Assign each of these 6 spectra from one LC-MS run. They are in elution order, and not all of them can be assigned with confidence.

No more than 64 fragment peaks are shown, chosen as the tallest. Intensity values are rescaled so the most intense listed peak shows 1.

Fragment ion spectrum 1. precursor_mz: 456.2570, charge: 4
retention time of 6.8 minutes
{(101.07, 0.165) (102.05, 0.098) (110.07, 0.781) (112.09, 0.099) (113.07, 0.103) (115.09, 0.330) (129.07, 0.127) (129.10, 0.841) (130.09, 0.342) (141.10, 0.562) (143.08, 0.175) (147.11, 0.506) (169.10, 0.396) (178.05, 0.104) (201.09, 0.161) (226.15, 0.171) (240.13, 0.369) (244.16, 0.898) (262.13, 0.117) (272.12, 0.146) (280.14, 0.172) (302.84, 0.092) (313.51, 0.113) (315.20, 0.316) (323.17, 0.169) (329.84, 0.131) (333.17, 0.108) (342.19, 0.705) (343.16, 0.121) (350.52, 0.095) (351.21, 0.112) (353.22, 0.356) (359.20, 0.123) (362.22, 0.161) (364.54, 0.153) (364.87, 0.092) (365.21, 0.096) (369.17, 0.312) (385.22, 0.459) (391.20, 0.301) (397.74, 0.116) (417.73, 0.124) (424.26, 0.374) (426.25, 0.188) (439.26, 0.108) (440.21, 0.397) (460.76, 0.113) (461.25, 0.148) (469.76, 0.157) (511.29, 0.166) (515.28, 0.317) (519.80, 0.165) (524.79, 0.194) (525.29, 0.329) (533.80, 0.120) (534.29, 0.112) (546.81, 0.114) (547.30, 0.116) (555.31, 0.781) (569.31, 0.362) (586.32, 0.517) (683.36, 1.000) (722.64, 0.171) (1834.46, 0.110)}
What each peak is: {"y1": 147.11, "y2": 244.16, "y3": 315.20, "y5": 515.28, "y6": 586.32, "y7": 683.36, "y7++": 342.19, "b6++": 362.22, "b7++": 426.25, "b9++": 533.80, "b10++": 569.31, "y1-H2O": 129.10, "y1-NH3": 130.09, "y2-H2O": 226.15, "b6-H2O++": 353.22, "b7-NH3++": 417.73, "b9-H2O++": 524.79, "b9-NH3++": 525.29, "APA internal": 240.13, "AAE internal": 272.12, "AAEA internal": 343.16, "PAAE internal": 369.17, "PAAEA internal": 440.21, "immonium Q": 101.07, "immonium E": 102.05, "immonium R-NH3": 112.09}
Suggested sequence: RGRKPQQQSAPAAEAPK at M+2
Estimated probability: 0.90
Elemental formula: C76H130N28O24

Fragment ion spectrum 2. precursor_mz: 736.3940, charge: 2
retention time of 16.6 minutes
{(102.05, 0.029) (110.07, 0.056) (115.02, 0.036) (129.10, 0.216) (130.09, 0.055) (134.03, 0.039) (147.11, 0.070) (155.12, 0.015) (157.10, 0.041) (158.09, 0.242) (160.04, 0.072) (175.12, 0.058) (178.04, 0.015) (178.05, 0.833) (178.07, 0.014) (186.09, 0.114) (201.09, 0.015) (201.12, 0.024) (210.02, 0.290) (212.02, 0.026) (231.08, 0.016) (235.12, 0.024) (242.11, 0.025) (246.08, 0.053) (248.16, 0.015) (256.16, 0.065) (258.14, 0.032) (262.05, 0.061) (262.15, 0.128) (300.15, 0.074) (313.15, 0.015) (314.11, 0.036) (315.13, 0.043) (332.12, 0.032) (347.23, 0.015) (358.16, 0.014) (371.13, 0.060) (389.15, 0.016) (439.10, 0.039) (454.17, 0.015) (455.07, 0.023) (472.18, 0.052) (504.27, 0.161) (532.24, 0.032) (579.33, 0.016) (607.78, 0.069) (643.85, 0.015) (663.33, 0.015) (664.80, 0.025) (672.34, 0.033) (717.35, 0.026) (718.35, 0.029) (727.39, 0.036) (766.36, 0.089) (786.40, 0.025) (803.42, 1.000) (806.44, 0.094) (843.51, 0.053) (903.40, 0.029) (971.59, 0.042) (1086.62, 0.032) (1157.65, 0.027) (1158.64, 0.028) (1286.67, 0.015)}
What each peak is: {"y1": 147.11, "y7": 843.51, "y8": 971.59, "y9": 1086.62, "y10": 1157.65, "y10++": 579.33, "y11++": 643.85, "b2": 186.09, "b3": 315.13, "b12++": 663.33, "y1-H2O": 129.10, "y1-NH3": 130.09, "y2-H2O": 258.14, "a2": 158.09, "parent-H2O++": 727.39, "immonium E": 102.05}
Suggested sequence: (cam)-GAEADKIRGQLEK
Estimated probability: 0.70

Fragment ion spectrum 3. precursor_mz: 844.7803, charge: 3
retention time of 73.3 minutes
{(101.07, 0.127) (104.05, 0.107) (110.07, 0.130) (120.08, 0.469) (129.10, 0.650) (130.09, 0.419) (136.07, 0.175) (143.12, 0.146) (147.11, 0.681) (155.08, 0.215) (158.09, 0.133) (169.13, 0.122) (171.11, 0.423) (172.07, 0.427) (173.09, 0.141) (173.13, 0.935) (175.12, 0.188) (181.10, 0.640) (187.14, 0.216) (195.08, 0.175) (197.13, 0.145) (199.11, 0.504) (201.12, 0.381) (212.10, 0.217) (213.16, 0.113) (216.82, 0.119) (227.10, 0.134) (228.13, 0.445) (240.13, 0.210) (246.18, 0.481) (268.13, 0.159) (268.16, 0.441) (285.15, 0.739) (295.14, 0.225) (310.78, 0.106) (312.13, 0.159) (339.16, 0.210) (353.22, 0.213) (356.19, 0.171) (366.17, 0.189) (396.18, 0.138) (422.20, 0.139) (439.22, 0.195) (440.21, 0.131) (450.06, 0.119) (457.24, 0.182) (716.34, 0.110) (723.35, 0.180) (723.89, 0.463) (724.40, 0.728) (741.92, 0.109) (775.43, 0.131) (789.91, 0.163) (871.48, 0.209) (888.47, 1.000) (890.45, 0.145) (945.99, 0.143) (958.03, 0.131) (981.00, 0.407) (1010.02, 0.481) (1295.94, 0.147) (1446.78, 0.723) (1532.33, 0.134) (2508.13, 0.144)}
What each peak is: {"y1": 147.11, "y2": 246.18, "y3++": 173.13, "y13": 1446.78, "y13++": 723.89, "y16++": 888.47, "y18++": 981.00, "b2": 173.09, "b5": 457.24, "y1-H2O": 129.10, "y1-NH3": 130.09, "b2-H2O": 155.08, "b3-H2O": 268.16, "b5-H2O": 439.22, "b5-NH3": 440.21, "ING internal": 285.15, "NGIA internal": 356.19, "immonium M": 104.05, "immonium Y": 136.07, "y13++ 13C": 724.40}
Suggested sequence: ATINGIANPTMPEVGERYLGTVVK at M+2
Estimated probability: 0.90
Elemental formula: C111H184N30O35S

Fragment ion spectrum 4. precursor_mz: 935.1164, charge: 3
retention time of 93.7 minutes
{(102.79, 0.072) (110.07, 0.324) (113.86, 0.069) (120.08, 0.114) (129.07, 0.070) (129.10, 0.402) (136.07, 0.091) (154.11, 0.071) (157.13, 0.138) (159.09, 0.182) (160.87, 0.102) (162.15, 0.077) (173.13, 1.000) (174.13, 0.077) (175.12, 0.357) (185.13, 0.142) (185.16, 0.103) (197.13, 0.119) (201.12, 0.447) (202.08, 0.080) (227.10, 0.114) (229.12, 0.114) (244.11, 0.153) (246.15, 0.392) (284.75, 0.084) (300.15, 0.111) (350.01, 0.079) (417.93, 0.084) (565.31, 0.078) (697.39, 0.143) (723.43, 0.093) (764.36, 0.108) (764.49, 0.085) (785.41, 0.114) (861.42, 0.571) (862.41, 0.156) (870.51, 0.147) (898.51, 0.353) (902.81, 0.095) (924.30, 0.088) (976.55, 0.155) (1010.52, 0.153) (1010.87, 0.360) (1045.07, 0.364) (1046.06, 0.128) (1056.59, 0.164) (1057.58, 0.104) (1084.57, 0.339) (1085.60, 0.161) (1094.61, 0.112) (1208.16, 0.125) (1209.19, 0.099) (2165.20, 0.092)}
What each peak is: {"y1": 175.12, "y2": 246.15, "y7": 764.36, "y8": 861.42, "b7": 785.41, "b8": 898.51, "b9": 1084.57, "y6-H2O++": 300.15, "a8": 870.51, "a9": 1056.59, "immonium F": 120.08, "immonium W": 159.09}
Suggested sequence: VARPDFVLWPENSSDIDPFANADAR at M+1
Estimated probability: 0.85
Elemental formula: C125H184N34O40

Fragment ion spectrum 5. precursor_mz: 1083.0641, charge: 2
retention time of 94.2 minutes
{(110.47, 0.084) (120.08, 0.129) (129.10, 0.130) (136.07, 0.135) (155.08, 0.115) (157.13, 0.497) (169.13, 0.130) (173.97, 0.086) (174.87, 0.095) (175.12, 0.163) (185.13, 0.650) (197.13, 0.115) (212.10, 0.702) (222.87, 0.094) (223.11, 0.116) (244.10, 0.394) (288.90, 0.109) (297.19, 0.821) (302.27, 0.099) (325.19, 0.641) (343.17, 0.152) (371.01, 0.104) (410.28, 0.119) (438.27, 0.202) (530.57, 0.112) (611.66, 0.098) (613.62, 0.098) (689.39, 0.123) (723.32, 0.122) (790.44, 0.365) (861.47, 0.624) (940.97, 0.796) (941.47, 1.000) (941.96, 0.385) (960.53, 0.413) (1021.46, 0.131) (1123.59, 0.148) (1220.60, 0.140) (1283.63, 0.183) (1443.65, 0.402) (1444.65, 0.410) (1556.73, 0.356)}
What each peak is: {"y1": 175.12, "y6": 689.39, "y7": 790.44, "y8": 861.47, "y9": 960.53, "y10": 1123.59, "y11": 1283.63, "y12": 1443.65, "y13": 1556.73, "y17++": 940.97, "b2": 185.13, "b5": 438.27, "a2": 157.13, "a5": 410.28, "PG internal": 155.08, "VP-CO internal": 169.13, "VP internal": 197.13, "PGG internal": 212.10, "PGGI internal": 325.19, "immonium Y": 136.07, "y17++ 13C": 941.47, "y12 13C": 1444.65}
Suggested sequence: ALVPGGILC(cam)C(cam)YVATTTQLAR at M+1
Estimated probability: 0.99
Elemental formula: C94H158N26O28S2

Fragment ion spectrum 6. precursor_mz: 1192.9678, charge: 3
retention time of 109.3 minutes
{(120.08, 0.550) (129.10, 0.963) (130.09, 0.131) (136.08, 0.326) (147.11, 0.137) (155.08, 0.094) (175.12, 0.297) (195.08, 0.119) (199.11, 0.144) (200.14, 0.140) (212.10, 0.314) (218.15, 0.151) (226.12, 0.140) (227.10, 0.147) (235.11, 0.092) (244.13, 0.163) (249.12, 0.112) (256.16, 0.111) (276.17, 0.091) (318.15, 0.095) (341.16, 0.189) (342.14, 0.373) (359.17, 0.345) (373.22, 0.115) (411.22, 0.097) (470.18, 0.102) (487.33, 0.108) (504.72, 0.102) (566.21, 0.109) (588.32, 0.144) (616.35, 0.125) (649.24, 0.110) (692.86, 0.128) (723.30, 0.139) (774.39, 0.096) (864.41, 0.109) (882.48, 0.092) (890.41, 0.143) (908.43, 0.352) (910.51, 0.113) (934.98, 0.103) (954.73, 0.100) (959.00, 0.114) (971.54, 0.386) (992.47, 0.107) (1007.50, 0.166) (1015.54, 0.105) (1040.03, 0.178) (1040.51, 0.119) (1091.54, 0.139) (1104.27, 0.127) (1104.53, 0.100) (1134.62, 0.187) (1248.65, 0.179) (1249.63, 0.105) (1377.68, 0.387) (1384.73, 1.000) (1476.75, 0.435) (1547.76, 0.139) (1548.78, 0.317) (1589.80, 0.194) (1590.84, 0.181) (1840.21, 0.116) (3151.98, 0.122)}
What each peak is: {"y1": 147.11, "y2": 218.15, "y5": 487.33, "y6": 616.35, "y14": 1384.73, "y14++": 692.86, "y15": 1547.76, "y15++": 774.39, "b2": 212.10, "b3": 359.17, "b5": 588.32, "b7": 864.41, "b8": 992.47, "b9": 1091.54, "b17++": 959.00, "b18++": 1015.54, "y1-H2O": 129.10, "y1-NH3": 130.09, "y2-H2O": 200.14, "b2-NH3": 195.08, "b3-H2O": 341.16, "b3-NH3": 342.14, "LAA internal": 256.16, "PFK internal": 373.22, "PEGGE internal": 470.18, "immonium F": 120.08, "immonium Y": 136.08}
Suggested sequence: NPFKTEFQVVN(deam)LDKLAALYPEGGEVTVEGLVAK
Estimated probability: 0.70
Competing matches: NPFKTEFQVVNLDKLAALYPEGGEVTVEGLVAK at M+1 - 0.20

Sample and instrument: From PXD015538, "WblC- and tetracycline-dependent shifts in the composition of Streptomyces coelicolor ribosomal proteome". The biological source of the sample is Streptomyces coelicolor A3(2). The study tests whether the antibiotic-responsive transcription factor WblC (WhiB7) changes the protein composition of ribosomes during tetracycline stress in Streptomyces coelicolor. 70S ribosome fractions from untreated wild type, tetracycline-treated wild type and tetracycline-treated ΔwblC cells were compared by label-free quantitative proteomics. Protein digestion was performed with trypsin. Fragmentation was carried out by HCD, with Q Exactive as the instrument.